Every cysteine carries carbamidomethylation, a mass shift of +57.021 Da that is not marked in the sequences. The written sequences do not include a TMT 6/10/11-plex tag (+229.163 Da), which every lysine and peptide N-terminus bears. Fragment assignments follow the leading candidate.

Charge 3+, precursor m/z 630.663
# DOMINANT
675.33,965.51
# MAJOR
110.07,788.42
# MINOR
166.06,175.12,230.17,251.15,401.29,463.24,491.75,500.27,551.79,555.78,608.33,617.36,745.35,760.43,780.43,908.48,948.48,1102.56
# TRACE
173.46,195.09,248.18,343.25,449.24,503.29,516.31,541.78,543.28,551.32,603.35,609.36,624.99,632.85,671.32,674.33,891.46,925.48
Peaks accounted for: 110.07 [imm H] | 175.12 [y1] | 195.09 [internal-HG] | 230.17 [cleaved tag] | 251.15 [internal-IH] | 343.25 [b1] | 401.29 [y3] | 463.24 [b6^2+] | 491.75 [b7^2+] | 503.29 [b2] | 516.31 [y4] | 543.28 [y9-NH3^2+] | 551.79 [y9^2+] | 555.78 [b8^2+] | 608.33 [y10^2+] | 617.36 [y5] | 624.99 [parent-NH3^3+] | 675.33 [b4] | 745.35 [b11^2+] | 760.43 [a5] | 780.43 [y6] | 788.42 [b5] | 891.46 [y7-NH3] | 908.48 [y7] | 925.48 [b6] | 948.48 [y8-NH3] | 965.51 [y8] | 1102.56 [y9]
Putative peptide: ICGDIHGQYTDLLR, confident, 99%
PTMs: only the fixed ones
Molecular formula: C79[13C]4H133N22[15N]O25S
Backbone bonds with an ion: 11 of 13
Protein: Serine/threonine-protein phosphatase PP1-beta catalytic subunit (PPP1CB, P62140)
Residues: 60-73
Precursor neutral mass: 1888.967 Da

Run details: Sample from Homo sapiens. Sample conditions: material: sperm from semen; clinical group: normal. The digest was prepared with trypsin. Data were collected with HCD fragmentation on Orbitrap Fusion.